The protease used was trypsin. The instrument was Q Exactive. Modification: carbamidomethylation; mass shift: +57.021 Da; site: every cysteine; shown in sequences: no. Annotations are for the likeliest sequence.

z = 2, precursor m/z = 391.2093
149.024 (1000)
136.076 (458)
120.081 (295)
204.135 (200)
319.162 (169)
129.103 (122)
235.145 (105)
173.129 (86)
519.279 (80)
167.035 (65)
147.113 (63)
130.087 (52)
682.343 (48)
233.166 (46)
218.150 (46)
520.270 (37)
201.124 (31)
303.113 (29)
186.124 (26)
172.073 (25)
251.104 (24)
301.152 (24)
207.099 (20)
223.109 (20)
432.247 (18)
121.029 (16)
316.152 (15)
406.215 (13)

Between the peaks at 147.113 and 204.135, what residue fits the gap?
Peak-to-peak difference 57.022; matches glycine (G), residue mass 57.021.

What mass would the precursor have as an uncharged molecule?
The calculation (m/z − 1.00728) × 2 returns 780.404 Da.

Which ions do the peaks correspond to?
y1-H2O (129.103), y1-NH3 (130.087), immonium Y (136.076), y1 (147.113), y2-H2O (186.124), y2 (204.135), a2 (235.145), y3-H2O (301.152), internal-SID (316.152), y3 (319.162), y4 (432.247), y5 (519.279), y6 (682.343)

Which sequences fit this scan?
{"VYSIDGK": "99%"}

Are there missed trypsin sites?
No missed cleavages.

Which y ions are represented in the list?
y1, y2, y3, y4, y5 and y6.